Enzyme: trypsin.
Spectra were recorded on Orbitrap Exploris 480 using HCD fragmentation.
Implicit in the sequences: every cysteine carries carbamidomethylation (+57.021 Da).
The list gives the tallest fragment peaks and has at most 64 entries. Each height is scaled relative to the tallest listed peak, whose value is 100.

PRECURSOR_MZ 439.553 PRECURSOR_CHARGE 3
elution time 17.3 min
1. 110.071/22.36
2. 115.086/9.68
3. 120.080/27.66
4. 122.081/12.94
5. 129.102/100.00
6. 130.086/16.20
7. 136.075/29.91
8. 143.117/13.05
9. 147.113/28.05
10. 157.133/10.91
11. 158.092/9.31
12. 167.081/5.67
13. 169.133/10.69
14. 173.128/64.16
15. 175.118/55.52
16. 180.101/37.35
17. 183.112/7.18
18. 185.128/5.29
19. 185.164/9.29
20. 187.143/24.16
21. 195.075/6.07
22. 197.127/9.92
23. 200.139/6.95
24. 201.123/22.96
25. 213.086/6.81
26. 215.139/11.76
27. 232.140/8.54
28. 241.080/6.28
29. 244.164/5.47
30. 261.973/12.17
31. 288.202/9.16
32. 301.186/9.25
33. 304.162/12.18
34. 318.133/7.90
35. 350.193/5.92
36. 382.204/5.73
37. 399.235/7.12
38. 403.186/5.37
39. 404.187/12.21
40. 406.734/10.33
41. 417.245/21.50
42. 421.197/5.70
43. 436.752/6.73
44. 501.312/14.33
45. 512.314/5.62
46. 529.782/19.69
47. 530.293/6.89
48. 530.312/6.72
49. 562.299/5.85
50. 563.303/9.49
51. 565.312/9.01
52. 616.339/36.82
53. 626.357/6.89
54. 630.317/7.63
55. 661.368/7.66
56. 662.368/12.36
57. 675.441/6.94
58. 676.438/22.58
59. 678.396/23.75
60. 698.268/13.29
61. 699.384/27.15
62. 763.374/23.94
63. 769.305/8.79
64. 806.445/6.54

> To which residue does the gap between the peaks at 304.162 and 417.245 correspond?
The step is 113.083; leucine or isoleucine (L/I) has residue mass 113.084 and matches it.

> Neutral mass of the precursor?
The expression (m/z − 1.00728) × 3 evaluates to 1315.637 Da.

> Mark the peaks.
{"y1 +R": 175.12, "y2 +E": 304.16, "y3 +I": 417.25, "y5 2+ +AL": 301.19, "y7 2+ +RD": 436.75, "y9 2+ +AD": 529.78, "y1-NH3": 158.09, "y3-H2O": 399.24, "y4-H2O": 512.31, "b2-H2O": 241.08, "b6-H2O": 698.27, "b7-H2O": 769.31}

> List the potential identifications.
EEADRDALIER
Probability: 99%

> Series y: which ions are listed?
y1, y2, y3, y5, y7 and y9.

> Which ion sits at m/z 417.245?
That's y3 at m/z 417.245, in other words the last 3 residues (IER), charge 1+.

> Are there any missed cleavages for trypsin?
1; cleavage was missed after R5.